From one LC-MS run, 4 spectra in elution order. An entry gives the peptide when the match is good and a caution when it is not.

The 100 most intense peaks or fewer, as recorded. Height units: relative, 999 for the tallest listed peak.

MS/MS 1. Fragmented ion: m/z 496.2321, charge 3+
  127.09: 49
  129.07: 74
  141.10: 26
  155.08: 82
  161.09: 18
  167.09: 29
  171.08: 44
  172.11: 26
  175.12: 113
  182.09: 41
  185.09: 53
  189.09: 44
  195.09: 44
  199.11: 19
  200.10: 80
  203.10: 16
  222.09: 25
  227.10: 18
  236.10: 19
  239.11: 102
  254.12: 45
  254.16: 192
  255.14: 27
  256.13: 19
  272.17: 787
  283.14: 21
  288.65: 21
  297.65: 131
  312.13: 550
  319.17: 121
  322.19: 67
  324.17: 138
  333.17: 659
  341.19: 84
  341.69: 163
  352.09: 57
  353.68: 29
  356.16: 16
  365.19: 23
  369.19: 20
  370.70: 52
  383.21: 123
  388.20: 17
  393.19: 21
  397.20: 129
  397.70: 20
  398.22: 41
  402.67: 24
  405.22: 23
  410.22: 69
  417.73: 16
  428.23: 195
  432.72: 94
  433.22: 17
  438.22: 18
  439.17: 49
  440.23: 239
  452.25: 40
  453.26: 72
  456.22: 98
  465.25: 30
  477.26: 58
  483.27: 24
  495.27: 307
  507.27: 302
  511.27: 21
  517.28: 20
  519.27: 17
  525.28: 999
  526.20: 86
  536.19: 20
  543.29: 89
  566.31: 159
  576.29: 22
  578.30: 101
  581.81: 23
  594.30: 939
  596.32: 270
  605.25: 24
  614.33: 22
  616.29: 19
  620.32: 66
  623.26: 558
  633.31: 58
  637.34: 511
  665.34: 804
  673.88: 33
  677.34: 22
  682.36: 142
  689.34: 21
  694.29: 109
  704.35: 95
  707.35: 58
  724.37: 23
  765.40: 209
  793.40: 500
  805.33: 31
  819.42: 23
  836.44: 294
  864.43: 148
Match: RPEGPGAQAPSS[+79.9663]PR (confident)
Monoisotopic mass: 1485.6726 Da
Precursor error: +1.3 ppm
Intensity explained: 77%
Backbone bonds with an ion: 11 of 13
Residues the ladder does not order: R1-P2, P5-G6
Explained peaks:
m/z 525.28: y5-H3PO4
m/z 594.30: b6
m/z 665.34: b7
m/z 272.17: y2
m/z 333.17: b7 2+
m/z 623.26: y5
m/z 312.13: y5 2+
m/z 637.34: a7
m/z 793.40: b8
m/z 836.44: a9
m/z 596.32: y6-H3PO4
m/z 440.23: b4
m/z 765.40: a8
m/z 428.23: y4-H3PO4
m/z 254.16: b2
m/z 566.31: a6
m/z 864.43: b9
m/z 324.17: b7-H2O 2+
m/z 297.65: b6 2+
m/z 397.20: b8 2+
m/z 383.21: b3
m/z 175.12: y1
m/z 694.29: y6
m/z 432.72: b9 2+
m/z 526.20: y4
m/z 341.19: y3-H3PO4
m/z 155.08: internal-GP
m/z 200.10: internal-AQ
m/z 352.09: internal-PSS[+79.9663]
m/z 185.09: internal-PS
m/z 127.09: internal-GP-CO
m/z 439.17: y3
m/z 805.33: y7-NH3
m/z 255.14: y2-NH3
m/z 172.11: internal-AQ-CO
m/z 605.25: y5-H2O
m/z 402.67: y7-H2O 2+
m/z 724.37: y7-H3PO4
m/z 365.19: b3-H2O
m/z 576.29: b6-H2O
m/z 283.14: internal-GPGA
m/z 288.65: b6-H2O 2+
m/z 397.70: b8 2+ isotope
m/z 256.13: internal-APS
m/z 199.11: internal-PE-CO
m/z 227.10: internal-PE
m/z 388.20: b8-H2O 2+
m/z 433.22: b9 2+ isotope
m/z 519.27: b5-H2O

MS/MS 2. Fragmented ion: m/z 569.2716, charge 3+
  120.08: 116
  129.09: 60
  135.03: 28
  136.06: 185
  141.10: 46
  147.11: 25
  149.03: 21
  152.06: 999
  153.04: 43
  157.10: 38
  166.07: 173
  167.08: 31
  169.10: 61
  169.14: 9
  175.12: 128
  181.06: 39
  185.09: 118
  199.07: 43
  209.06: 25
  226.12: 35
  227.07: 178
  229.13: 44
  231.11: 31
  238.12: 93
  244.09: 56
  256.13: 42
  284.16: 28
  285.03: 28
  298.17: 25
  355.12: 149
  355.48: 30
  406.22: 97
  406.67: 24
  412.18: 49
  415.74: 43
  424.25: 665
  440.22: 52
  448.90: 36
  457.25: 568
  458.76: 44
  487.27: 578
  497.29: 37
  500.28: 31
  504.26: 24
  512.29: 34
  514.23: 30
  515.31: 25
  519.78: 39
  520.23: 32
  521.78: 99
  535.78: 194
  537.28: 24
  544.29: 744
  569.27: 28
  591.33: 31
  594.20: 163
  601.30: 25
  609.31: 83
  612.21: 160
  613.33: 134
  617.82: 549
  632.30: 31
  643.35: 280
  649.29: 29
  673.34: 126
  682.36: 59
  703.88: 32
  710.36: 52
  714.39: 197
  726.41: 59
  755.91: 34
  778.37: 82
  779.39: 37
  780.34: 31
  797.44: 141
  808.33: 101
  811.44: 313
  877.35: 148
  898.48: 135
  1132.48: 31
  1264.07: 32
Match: RNS[+79.9663]SSPVSPASVPGQR (possible); else RNSSS[+79.9663]PVSPASVPGQR (unlikely); else RNSS[+79.9663]SPVSPASVPGQR (unlikely)
Positional isomers that this scan does not fully resolve.
Explained peaks for the leading candidate:
m/z 457.25: y4
m/z 811.44: y8
m/z 643.35: y6
m/z 714.39: y7
m/z 594.20: b5-H2O
m/z 612.21: b5
m/z 877.35: b8-H2O
m/z 898.48: y9
m/z 175.12: y1
m/z 808.33: b7
m/z 406.22: y8 2+
m/z 238.12: internal-SPA-H2O
m/z 440.22: y4-NH3
m/z 710.36: b7-H3PO4
m/z 229.13: y4 2+
m/z 256.13: internal-SPA
m/z 780.34: a7
m/z 1132.48: b11-H2O
m/z 514.23: b5-H3PO4
m/z 569.27: parent 3+
m/z 284.16: internal-SPV

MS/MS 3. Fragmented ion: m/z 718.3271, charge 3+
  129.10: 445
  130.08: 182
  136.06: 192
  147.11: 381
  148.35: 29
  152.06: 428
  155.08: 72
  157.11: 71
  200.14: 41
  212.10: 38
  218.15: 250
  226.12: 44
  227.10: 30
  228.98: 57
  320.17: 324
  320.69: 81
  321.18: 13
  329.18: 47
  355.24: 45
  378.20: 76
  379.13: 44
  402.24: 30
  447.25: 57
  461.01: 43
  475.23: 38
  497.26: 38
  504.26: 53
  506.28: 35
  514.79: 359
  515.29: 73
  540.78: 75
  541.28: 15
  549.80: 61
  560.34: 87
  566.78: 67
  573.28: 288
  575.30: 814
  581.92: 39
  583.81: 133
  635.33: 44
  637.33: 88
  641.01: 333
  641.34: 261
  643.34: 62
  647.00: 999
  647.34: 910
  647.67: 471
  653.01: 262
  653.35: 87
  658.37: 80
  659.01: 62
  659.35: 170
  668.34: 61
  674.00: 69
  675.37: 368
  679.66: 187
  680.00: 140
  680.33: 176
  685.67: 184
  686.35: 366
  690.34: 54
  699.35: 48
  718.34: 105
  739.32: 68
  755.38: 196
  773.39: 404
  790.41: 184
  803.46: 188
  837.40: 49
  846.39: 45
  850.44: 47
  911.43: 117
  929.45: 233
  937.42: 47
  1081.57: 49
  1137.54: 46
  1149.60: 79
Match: RYPSS[+79.9663]ISSS[+79.9663]PQKDLTQAK (likely); else RYPSSIS[+79.9663]SS[+79.9663]PQKDLTQAK (unlikely); else RYPSS[+79.9663]ISS[+79.9663]SPQKDLTQAK (unlikely); else RYPSSISS[+79.9663]S[+79.9663]PQKDLTQAK (unlikely)
Positional isomers that this scan does not fully resolve.
Explained peaks for the leading candidate:
m/z 129.10: y1-H2O
m/z 773.39: b7-H3PO4
m/z 147.11: y1
m/z 675.37: y6
m/z 514.79: y9 2+
m/z 320.17: b2
m/z 573.28: b5-H3PO4
m/z 218.15: y2
m/z 803.46: y7
m/z 685.67: parent-H3PO4 3+
m/z 130.08: y1-NH3
m/z 560.34: y5
m/z 515.29: y9 2+ isotope
m/z 447.25: y4
m/z 504.26: b4
m/z 329.18: y3-NH3
m/z 200.14: y2-H2O
m/z 506.28: y9-NH3 2+
m/z 402.24: y7 2+
m/z 321.18: b2 isotope

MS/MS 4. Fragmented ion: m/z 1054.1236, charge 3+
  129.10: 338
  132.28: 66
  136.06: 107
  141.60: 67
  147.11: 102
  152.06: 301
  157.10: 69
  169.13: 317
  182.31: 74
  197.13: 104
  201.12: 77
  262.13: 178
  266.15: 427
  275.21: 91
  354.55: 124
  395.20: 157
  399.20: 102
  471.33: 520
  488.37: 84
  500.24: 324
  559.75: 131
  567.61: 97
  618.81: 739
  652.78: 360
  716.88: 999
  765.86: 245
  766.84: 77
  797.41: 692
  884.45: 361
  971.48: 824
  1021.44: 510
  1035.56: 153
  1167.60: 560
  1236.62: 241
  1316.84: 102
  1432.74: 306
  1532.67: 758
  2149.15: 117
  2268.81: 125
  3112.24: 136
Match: SLGYHGSSYS[+79.9663]PEGVEPVS[+79.9663]PVSSPSLTHDK (possible); else SLGYHGS[+79.9663]SYSPEGVEPVS[+79.9663]PVSSPSLTHDK (unlikely); else SLGYHGSS[+79.9663]YSPEGVEPVS[+79.9663]PVSSPSLTHDK (unlikely); else S[+79.9663]LGYHGSSYSPEGVEPVS[+79.9663]PVSSPSLTHDK (unlikely)
Positional isomers that this scan does not fully resolve.
Explained peaks for the leading candidate:
m/z 716.88: y14-H3PO4 2+
m/z 971.48: y9
m/z 1532.67: b15-H3PO4
m/z 618.81: y12-H3PO4 2+
m/z 797.41: y7
m/z 1167.60: y11
m/z 1021.44: b10-H3PO4
m/z 884.45: y8
m/z 652.78: b13-H3PO4 2+
m/z 129.10: y1-H2O
m/z 500.24: y4
m/z 169.13: internal-PV-CO
m/z 1432.74: y14-H3PO4
m/z 765.86: y14 2+
m/z 1236.62: y12-H3PO4
m/z 559.75: b11-H3PO4 2+
m/z 197.13: internal-PV
m/z 147.11: y1
m/z 399.20: y3
m/z 201.12: b2
m/z 766.84: b15-H3PO4 2+
m/z 157.10: internal-GV

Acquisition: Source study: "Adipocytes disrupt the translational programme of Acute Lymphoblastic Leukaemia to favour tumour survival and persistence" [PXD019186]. The biological material was derived from Homo sapiens. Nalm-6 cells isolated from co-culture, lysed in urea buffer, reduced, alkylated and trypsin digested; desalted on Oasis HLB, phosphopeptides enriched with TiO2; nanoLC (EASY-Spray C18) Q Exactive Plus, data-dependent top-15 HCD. Sample details: strain: Nalm-6; material: leukaemia cells isolated from co-culture; health: acute lymphoblastic leukaemia; medium: RPMI 1640 with 10% FBS; extract: phosphopeptides (TiO2 enrichment). Proteolytic enzyme: trypsin.